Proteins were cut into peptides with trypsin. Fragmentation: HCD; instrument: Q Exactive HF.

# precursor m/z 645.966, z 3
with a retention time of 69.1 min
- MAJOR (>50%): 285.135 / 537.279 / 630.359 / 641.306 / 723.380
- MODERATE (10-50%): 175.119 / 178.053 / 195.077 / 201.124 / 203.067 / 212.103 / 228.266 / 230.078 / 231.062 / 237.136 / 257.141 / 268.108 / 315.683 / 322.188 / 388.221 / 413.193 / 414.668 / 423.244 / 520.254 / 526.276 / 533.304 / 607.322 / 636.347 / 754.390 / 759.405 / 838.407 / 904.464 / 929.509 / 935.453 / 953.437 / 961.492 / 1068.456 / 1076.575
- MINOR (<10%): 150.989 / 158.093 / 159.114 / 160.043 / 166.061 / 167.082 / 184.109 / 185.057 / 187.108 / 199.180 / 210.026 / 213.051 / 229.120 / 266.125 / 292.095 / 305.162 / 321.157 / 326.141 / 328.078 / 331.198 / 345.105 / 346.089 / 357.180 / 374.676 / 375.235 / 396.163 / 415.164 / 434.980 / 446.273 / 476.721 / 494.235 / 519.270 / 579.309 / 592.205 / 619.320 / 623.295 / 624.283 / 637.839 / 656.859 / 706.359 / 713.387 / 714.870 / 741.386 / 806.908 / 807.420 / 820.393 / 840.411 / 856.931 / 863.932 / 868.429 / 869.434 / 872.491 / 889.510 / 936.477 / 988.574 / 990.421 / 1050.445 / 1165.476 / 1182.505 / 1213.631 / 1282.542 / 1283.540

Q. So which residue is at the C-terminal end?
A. Arginine [R].

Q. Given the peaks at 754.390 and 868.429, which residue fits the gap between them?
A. Peak-to-peak difference 114.039; matches asparagine (N), residue mass 114.043.

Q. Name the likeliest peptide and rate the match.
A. FHQLDINDDDSVNTFR
Match confidence: 99%

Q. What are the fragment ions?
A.
537.279 y4
641.306 b5
285.135 b2
723.380 y6
413.193 b3
838.407 y7
636.347 y5
175.119 y1
754.390 b6
520.254 y4-NH3
953.437 y8
1068.456 y9
526.276 b4
322.188 y2
201.124 int. LD-CO
231.062 int. DD
230.078 int. ND
203.067 int. DS
257.141 a2
158.093 y1-NH3
623.295 b5-H2O
159.114 int. SV-CO
185.057 int. DS-H2O
519.270 y4-H2O
1050.445 y9-H2O
305.162 y2-NH3
494.235 int. HQLD
266.125 int. HQ
346.089 int. DDD
706.359 y6-NH3
187.108 int. SV
820.393 y7-H2O
229.120 int. LD
1283.540 b11-H2O isotope
619.320 y5-NH3
868.429 b7
624.283 b5-NH3
1165.476 y10-NH3
345.105 int. NDD
357.180 int. QLD
321.157 b5(2+)
1182.505 y10
1282.542 b11-H2O
Further peaks fit a co-eluting peptide: NPNNADVHFGLEPSASIR, charge 3, m/z 646.65; its peaks: b2 212.103, y3 375.235, y4 446.273, y5 533.304, y6 630.359, y7 759.405, y8 872.491, y9 929.509, y10 1076.575, y11 1213.631